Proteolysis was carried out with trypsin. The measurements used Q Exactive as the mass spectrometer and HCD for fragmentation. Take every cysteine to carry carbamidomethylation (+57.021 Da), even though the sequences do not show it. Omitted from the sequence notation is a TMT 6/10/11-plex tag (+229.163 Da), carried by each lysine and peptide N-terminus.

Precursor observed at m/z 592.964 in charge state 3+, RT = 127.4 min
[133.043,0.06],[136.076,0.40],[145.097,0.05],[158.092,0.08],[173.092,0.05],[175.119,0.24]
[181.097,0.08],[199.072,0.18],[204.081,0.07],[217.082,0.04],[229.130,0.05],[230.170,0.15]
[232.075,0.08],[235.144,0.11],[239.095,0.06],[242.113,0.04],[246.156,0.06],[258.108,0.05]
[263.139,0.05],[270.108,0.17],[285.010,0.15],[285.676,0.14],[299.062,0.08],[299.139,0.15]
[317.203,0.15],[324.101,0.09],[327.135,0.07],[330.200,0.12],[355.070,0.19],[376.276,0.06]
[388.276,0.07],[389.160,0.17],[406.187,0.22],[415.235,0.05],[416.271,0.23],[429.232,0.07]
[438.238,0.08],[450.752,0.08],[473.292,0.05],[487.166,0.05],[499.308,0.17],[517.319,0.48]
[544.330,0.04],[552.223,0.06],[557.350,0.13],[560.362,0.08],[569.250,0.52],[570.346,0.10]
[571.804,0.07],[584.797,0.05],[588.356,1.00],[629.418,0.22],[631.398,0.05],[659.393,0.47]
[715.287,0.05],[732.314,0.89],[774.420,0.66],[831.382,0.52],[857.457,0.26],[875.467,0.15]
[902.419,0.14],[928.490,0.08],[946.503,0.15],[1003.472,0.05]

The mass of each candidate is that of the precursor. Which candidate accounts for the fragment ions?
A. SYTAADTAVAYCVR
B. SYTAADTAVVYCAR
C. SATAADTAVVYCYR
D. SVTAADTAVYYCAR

D, that is, SVTAADTAVYYCAR. b and y ions that find a matching peak: 3 for A, 5 for B, 2 for C and 16 for D.

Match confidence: 0.99
Fragment ions: 133.043 (C(cam) immonium), 136.076 (Y immonium), 145.097 (internal TA-CO), 158.092 (y1-NH3), 173.092 (internal TA), 175.119 (y1), 199.072 (internal DT-H2O), 204.081 (internal CA-CO), 217.082 (internal DT), 229.130 (y2-NH3), 230.170 (cleaved tag), 232.075 (internal CA), 235.144 (internal VY-CO), 246.156 (y2), 258.108 (internal AAD), 263.139 (internal VY), 299.139 (internal YY-CO), 317.203 (b1), 324.101 (internal YC), 327.135 (internal YY), 388.276 (a2), 389.160 (y3-NH3), 406.187 (y3), 416.271 (b2), 487.166 (internal YYC), 499.308 (b3-H2O), 517.319 (b3), 552.223 (y4-NH3), 560.362 (a4), 569.250 (y4), 570.346 (b4-H2O), 588.356 (b4), 631.398 (a5), 659.393 (b5), 715.287 (y5-NH3), 732.314 (y5), 774.420 (b6), 831.382 (y6), 857.457 (b7-H2O), 875.467 (b7), 902.419 (y7), 928.490 (b8-H2O), 946.503 (b8), 1003.472 (y8)